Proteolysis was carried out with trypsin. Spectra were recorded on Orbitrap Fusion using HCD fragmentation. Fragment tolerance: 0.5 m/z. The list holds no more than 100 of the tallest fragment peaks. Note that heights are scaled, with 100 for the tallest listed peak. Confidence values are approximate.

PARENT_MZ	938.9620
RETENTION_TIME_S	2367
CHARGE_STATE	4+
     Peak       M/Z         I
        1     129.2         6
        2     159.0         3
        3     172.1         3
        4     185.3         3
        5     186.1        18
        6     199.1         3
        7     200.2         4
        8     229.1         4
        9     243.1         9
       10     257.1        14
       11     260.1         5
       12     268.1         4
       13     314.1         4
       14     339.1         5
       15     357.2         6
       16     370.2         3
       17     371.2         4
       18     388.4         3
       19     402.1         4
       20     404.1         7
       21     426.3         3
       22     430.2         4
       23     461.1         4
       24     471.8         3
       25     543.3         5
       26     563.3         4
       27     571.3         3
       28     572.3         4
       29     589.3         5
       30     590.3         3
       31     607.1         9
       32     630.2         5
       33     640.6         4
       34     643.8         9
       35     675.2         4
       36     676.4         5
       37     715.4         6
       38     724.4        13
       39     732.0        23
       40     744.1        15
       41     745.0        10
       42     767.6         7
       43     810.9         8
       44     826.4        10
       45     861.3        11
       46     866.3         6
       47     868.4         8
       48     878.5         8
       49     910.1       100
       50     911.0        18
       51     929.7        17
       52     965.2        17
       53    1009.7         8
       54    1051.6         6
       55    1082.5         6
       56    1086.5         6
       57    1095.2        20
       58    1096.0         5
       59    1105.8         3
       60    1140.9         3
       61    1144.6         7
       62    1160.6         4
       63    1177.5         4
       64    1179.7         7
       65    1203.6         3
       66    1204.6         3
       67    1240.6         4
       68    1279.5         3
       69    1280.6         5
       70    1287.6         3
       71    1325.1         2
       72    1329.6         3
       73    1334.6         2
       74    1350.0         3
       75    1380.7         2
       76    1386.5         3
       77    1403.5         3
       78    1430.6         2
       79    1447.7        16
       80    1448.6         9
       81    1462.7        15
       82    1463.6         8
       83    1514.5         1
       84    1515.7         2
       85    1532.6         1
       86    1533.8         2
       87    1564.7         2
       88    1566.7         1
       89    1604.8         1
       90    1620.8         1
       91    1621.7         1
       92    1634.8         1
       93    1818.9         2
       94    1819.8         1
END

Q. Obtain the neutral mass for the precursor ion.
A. The expression (m/z − 1.00728) × 4 evaluates to 3751.819 Da.

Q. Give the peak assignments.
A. 260.1 (y2 +LK); 630.2 (y5 +LEK); 826.4 (y7 +PV); 1179.7 (y10 +ESH); 1462.7 (y13 +PSV); 732.0 (y13^2); 1533.8 (y14 +A); 1620.8 (y15 +S); 810.9 (y15^2); 1818.9 (y17 +PT); 910.1 (y17^2); 1009.7 (y19^2 +AQ); 1095.2 (y21^2 +GN); 1144.6 (y22^2 +V); 186.1 (b2 +NA); 257.1 (b3 +A); 404.1 (b4 +F); 461.1 (b5 +G); 589.3 (b6 +Q); 861.3 (b10); 1177.5 (b13 +NSD); 1564.7 (b17); 1621.7 (b18 +G); 868.4 (b19^2 +N); 1287.6 (b28^2); 243.1 (y2-NH3); 370.2 (y3-H2O); 371.2 (y3-NH3); 1515.7 (y14-H2O); 1380.7 (y27-H2O^2); 571.3 (b6-H2O); 1386.5 (b30-H2O^2); 229.1 (a3); 724.4 (y21-H2O^3 or b16-H2O^2); 1463.6 (y13 iso1); 1819.8 (y17 iso1)

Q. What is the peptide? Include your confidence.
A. NAAFGQSGGANSDSNSVGNAQPTSAPSVESHPVLEKLK
P(correct): 0.99